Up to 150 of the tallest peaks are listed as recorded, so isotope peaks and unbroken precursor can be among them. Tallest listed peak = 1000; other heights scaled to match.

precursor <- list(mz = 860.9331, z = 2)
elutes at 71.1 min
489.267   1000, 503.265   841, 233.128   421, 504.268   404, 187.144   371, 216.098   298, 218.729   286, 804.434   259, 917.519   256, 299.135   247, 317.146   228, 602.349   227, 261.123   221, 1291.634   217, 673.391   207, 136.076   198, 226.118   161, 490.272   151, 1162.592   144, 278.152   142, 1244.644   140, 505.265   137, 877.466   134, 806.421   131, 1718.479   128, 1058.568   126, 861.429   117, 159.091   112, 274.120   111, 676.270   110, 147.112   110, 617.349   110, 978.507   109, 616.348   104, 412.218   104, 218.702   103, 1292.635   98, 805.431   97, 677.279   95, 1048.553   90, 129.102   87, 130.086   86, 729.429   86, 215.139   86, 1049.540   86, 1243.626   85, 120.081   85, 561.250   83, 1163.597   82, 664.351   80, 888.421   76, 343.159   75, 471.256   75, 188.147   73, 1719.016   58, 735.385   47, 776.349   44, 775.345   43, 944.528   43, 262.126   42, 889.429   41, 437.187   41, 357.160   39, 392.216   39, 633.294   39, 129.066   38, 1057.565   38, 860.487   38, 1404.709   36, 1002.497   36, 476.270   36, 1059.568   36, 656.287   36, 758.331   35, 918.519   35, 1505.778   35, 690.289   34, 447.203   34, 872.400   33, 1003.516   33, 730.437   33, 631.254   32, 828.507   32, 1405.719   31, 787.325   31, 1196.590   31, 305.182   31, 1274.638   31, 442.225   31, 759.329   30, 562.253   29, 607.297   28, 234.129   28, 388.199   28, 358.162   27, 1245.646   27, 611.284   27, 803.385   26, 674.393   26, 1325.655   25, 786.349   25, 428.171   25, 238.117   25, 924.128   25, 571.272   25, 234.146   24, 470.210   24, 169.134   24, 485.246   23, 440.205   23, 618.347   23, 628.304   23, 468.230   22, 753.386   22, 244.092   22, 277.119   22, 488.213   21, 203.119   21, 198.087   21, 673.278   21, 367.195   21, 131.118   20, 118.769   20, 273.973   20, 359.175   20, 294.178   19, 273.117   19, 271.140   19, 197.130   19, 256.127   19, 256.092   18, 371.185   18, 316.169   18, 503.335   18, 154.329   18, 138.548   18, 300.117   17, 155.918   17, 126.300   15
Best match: TNTIENMLMALPSASK (0.99)
Mods: none
Theoretical neutral mass: 1719.8535 Da
Mass error: -1.1 ppm
Backbone bonds with an ion: 14 of 15
Source protein: IP18102p (CG17041, A2RVI0)
Taxon: Drosophila melanogaster
Observed mass: 1719.852 Da
Order taken from the database: T1-N2
Peak assignments: y(1)-H2O 129.10, y(1)-NH3 130.09, y(1) 147.11, b(2)-H2O 198.09, b(2) 216.10, y(2) 234.15, b(3)-H2O 299.14, b(3)-NH3 300.12, y(3) 305.18, int(LMA) 316.17, b(3) 317.15, int(PSAS) 343.16, int(NML) 359.18, y(4) 392.22, b(4)-H2O 412.22, y(5)-H2O 471.26, y(5) 489.27, y(5)+i 490.27, y(6) 602.35, b(6)-NH3 656.29, y(7) 673.39, y(7)+i 674.39, y(14)(2+) 753.39, b(7)-H2O 786.35, b(7)-NH3 787.33, y(8) 804.43, y(8)+i 805.43, y(9) 917.52, y(9)+i 918.52, y(10) 1048.55, y(11) 1162.59, y(11)+i 1163.60, y(12) 1291.63, y(12)+i 1292.64, y(13) 1404.71, y(13)+i 1405.72, y(14) 1505.78
Probably mixed in: TLPYWNDVIIPQMK [z=2] - b(2) 215.14, y(2) 278.15, y(4) 503.27, y(5) 616.35, y(6) 729.43, y(7) 828.51, y(9) 1057.57

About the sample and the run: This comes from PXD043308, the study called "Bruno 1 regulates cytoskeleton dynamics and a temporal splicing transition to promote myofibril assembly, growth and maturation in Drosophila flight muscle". Source species: Drosophila melanogaster. Sample conditions: material: flight muscle. Digest: trypsin. Spectra from Q Exactive HF, fragmentation method HCD.